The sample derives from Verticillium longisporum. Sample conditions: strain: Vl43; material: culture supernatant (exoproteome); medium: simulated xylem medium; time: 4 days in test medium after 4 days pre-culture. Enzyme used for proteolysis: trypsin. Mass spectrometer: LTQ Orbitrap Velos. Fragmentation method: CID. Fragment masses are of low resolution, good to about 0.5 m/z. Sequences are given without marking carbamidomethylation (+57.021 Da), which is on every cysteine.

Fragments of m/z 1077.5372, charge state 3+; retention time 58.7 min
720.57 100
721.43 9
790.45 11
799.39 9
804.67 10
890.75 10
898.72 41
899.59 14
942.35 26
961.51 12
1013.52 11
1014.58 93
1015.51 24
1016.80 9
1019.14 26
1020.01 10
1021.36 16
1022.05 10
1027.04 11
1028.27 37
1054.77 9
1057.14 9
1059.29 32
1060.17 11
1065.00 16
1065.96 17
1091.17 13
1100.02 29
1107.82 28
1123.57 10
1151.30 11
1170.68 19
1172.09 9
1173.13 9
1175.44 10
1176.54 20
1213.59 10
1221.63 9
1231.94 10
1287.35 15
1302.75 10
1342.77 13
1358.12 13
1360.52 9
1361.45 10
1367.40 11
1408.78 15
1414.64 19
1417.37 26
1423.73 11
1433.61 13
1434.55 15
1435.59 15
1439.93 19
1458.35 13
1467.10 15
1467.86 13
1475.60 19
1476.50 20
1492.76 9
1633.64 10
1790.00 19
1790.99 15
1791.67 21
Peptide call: not identified
Neutral mass: 3229.590 Da